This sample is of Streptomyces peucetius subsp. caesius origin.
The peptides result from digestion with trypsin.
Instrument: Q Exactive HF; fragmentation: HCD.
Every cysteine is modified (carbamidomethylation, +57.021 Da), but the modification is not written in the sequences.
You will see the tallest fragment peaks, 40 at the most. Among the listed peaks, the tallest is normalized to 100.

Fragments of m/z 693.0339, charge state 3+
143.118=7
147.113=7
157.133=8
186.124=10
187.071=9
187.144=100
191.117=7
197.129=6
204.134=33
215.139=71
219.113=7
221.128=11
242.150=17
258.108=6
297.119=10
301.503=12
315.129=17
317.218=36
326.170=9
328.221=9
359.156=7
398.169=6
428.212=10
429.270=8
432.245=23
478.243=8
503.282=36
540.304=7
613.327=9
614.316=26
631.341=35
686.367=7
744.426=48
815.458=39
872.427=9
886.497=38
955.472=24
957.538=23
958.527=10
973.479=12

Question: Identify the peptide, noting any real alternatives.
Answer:
1. TLLTEQGETFAAALQADLGK, probability 0.99

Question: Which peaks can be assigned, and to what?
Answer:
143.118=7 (n/a)
147.113=7 (y1)
157.133=8 (n/a)
186.124=10 (y2-18)
187.071=9 (int GE)
187.144=100 (a2)
191.117=7 (int FA-28)
197.129=6 (b2-18)
204.134=33 (y2)
215.139=71 (b2)
219.113=7 (int FA)
221.128=11 (n/a)
242.150=17 (int LQ)
258.108=6 (int EQ)
297.119=10 (int EQG-18)
301.503=12 (n/a)
315.129=17 (int EQG)
317.218=36 (y3)
326.170=9 (n/a)
328.221=9 (b3)
359.156=7 (int TEQ)
398.169=6 (n/a)
428.212=10 (int LQAD)
429.270=8 (b4)
432.245=23 (y4)
478.243=8 (n/a)
503.282=36 (y5)
540.304=7 (b5-18)
613.327=9 (y6-18)
614.316=26 (y6-17)
631.341=35 (y6)
686.367=7 (b6)
744.426=48 (y7)
815.458=39 (y8)
872.427=9 (b8)
886.497=38 (y9)
955.472=24 (b9-18)
957.538=23 (y10)
958.527=10 (n/a)
973.479=12 (b9)